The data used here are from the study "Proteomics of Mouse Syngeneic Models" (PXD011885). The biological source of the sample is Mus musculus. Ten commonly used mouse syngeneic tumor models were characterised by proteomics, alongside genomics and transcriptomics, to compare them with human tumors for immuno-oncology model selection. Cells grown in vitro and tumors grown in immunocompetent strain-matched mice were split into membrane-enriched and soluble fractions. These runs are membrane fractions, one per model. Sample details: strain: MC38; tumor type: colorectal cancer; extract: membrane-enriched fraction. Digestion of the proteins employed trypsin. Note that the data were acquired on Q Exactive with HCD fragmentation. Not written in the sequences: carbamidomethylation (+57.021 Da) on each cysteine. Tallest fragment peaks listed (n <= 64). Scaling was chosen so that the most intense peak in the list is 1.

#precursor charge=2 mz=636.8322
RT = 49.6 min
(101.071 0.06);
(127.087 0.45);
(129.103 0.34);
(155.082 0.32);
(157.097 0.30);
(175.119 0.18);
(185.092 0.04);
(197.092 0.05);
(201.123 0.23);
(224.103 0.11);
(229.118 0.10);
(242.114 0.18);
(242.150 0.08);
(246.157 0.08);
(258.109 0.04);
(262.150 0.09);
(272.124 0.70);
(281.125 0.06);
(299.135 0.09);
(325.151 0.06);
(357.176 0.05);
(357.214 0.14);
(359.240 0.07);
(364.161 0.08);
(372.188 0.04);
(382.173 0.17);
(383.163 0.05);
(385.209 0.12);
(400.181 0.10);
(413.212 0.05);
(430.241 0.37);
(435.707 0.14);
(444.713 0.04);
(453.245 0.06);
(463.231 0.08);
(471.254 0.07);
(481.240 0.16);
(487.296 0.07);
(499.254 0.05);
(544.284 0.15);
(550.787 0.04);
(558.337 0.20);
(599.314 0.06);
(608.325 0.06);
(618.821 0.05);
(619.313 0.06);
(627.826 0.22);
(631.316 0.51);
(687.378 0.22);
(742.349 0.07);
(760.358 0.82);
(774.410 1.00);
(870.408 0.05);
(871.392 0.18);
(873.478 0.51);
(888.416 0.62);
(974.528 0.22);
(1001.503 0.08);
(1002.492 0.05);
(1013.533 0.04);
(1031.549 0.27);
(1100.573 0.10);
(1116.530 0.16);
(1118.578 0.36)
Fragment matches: 175.119 (y1) | 246.157 (y2) | 359.240 (y3) | 487.296 (y4) | 558.337 (y5) | 687.378 (y6) | 774.410 (y7) | 873.478 (y8) | 974.528 (y9) | 1031.549 (y10) | 1118.578 (y11) | 608.325 (y12^2+) | 155.082 (b2) | 242.114 (b3) | 299.135 (b4) | 400.181 (b5) | 499.254 (b6) | 1013.533 (y10-H2O) | 1100.573 (y11-H2O) | 550.787 (y11-H2O^2+) | 599.314 (y12-H2O^2+) | 224.103 (b3-H2O) | 281.125 (b4-H2O) | 382.173 (b5-H2O) | 481.240 (b6-H2O) | 127.087 (a2) | 372.188 (a5) | 471.254 (a6) | 627.826 (precursor-H2O^2+) | 185.092 (int. PS) | 201.123 (int. TV) | 242.150 (int. QL) | 101.071 (imm. Q)
Sequence: GPSGTVSEAQLAR (0.99)
Modified residues: none | Calculated monoisotopic mass: 1271.6470 Da | Precursor mass error: +2.3 ppm | Bonds covered: 12 of 12 | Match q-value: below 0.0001 | Organism: Mus musculus
Probable co-eluting peptide: GVDLQESNPASR, charge 2, m/z 636.81; its peaks: 157.097 (b2) | 262.150 (y2) | 272.124 (b3) | 385.209 (b4) | 430.241 (y4) | 544.284 (y5) | 631.316 (y6) | 760.358 (y7) | 888.416 (y8) | 1001.503 (y9) | 1116.530 (y10)